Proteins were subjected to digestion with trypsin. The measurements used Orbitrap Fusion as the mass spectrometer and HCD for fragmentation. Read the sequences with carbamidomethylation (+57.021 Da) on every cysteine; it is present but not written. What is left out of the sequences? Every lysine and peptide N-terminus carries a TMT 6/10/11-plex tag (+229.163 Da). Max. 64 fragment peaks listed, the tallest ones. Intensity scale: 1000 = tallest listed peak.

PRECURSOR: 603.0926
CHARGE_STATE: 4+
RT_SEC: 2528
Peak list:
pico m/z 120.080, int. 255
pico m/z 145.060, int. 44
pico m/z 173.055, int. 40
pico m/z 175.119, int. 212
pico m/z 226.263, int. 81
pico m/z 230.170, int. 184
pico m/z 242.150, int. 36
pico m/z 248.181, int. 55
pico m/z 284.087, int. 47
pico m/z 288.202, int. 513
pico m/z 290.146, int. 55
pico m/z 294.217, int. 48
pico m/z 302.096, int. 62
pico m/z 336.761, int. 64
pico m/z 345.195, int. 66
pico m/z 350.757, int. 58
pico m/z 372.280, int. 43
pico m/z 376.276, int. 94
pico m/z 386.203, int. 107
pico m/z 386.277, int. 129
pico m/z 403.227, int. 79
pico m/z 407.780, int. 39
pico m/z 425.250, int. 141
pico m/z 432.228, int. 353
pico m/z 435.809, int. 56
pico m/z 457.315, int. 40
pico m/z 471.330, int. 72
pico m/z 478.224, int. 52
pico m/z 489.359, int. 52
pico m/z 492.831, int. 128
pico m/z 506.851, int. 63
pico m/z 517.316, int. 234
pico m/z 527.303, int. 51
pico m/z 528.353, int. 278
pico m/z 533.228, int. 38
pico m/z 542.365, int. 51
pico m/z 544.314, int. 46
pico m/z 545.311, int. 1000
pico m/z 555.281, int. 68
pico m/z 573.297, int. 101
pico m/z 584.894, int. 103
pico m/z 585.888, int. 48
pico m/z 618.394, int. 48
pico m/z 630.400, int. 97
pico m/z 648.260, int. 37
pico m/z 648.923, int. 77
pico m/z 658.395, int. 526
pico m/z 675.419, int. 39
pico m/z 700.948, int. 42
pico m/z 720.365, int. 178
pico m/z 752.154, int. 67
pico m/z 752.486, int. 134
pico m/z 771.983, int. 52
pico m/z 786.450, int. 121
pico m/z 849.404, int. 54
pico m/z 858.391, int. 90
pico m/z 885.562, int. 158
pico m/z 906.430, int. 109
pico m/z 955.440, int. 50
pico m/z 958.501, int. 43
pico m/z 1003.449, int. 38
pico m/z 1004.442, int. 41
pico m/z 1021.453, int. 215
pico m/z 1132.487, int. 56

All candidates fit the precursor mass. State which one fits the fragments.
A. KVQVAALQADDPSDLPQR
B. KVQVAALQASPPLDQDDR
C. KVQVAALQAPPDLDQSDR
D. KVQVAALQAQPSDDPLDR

The answer is KVQVAALQASPPLDQDDR, option B. Matching the b and y ions to the spectrum gives 8 for A, 14 for B, 9 for C and 10 for D.

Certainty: 99%
Ion assignments: b6 2+ 528.35, y1 175.12, tag ion 230.17, b5 2+ 492.83, b7 2+ 584.89, y7 858.39, b8 2+ 648.92, y2 290.15, y8 2+ 478.22, y8 955.44, b1 2+ 294.22, b4 2+ 457.32, b3 2+ 407.78, y4 533.23, y5 648.26